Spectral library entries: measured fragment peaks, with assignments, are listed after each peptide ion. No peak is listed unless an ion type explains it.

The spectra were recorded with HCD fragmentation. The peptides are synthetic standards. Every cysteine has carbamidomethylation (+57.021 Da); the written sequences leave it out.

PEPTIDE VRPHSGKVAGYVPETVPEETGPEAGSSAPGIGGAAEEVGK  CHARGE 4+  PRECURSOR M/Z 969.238
```text
127.087;7.9 (internal-GP-CO)
129.102;10.0 (y1-H2O)
155.082;38.3 (internal-GP)
199.108;22.6 (internal-PE-CO)
201.087;8.8 (internal-EA)
204.134;24.7 (y2)
227.103;66.0 (internal-PE)
239.150;22.8 (b2-NH3)
256.176;19.1 (b2)
268.166;7.9 (internal-PGI)
284.124;19.7 (internal-GPE)
298.140;15.9 (internal-PEA)
303.202;18.4 (y3)
310.140;26.1 (internal-PET-H2O)
325.189;8.0 (internal-PGIG)
328.151;22.2 (internal-PET)
355.160;8.5 (internal-GPEA)
356.145;29.1 (internal-PEE)
409.207;12.4 (y9++)
427.220;14.4 (internal-VPET)
432.246;9.8 (y4)
457.194;11.2 (internal-PEET)
490.287;11.2 (b4)
514.212;10.3 (internal-PEETG)
542.785;32.1 (y12++)
561.289;10.3 (y5)
576.814;16.3 (b11++)
626.353;35.5 (b12++)
632.322;13.8 (y6)
760.384;15.1 (y8)
780.918;17.1 (b15-H2O++)
789.922;24.8 (b15++)
817.406;50.6 (y9)
830.457;15.9 (b16-H2O++)
839.458;38.7 (b16++)
861.510;7.9 (b8)
930.489;10.5 (y10)
987.512;15.8 (y11)
1066.552;7.9 (y12-H2O)
1067.556;8.8 (b20++)
1084.563;100.0 (y12)
1087.556;11.1 (b21-NH3++)
1096.064;10.8 (b21++)
1152.637;8.6 (b11)
1155.603;10.2 (y13)
1223.705;24.9 (a12)
1251.698;33.3 (b12)
```
Chance of being right: 99%

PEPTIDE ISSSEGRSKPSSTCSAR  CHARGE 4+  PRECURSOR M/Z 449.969
```text
102.055;26.5 (imm E)
133.043;7.3 (imm C(cam))
147.077;65.4 (internal-SS-CO)
157.061;19.4 (internal-SS-H2O)
157.097;19.8 (internal-PS-CO)
158.092;11.5 (y1-NH3)
167.081;7.1 (internal-PS-H2O)
173.128;25.3 (a2)
175.071;30.6 (internal-SS)
175.119;43.6 (y1)
185.091;12.9 (internal-PS)
189.087;12.2 (internal-ST)
201.123;7.7 (b2)
216.134;13.3 (internal-SK)
217.082;9.3 (internal-SE)
246.156;8.3 (y2)
316.162;7.5 (y3-NH3)
333.187;23.4 (y3)
429.255;35.3 (internal-GRSK)
433.194;24.9 (y8++)
493.218;48.8 (y4)
503.908;7.5 (y14+++)
532.916;8.1 (y15+++)
561.932;9.5 (y16+++)
594.267;49.2 (y5)
638.808;15.3 (y12-NH3++)
647.322;59.3 (y12++)
663.291;9.4 (y6-H2O)
681.299;69.7 (y6)
702.834;8.8 (y13-H2O++)
703.331;11.3 (y13-NH3++)
711.838;39.7 (y13++)
746.350;11.3 (y14-H2O++)
746.850;28.1 (y14-NH3++)
755.357;82.1 (y14++)
768.330;100.0 (y7)
790.366;9.9 (y15-NH3++)
798.875;35.4 (y15++)
847.374;11.5 (y8-H2O)
865.384;87.4 (y8)
993.481;7.1 (y9)
```
Chance of being right: 99%

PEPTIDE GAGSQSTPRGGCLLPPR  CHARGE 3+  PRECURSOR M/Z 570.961
```text
129.066;43.3 (b2)
133.042;15.0 (imm C(cam))
158.092;15.3 (a3)
175.119;96.4 (y1)
186.087;15.9 (b3)
255.145;19.7 (y2-NH3)
352.199;33.6 (y3-NH3)
369.226;53.9 (y3)
553.299;25.2 (y10-NH3++)
561.816;58.1 (y10++)
612.336;23.9 (y11++)
647.340;15.7 (y12-NH3++)
655.855;100.0 (y12++)
711.381;30.2 (y13-NH3++)
719.878;34.9 (y13++)
763.392;16.8 (y14++)
783.404;15.7 (y15-NH3++)
791.912;47.1 (y15++)
869.459;22.9 (y8)
```
Chance of being right: 99%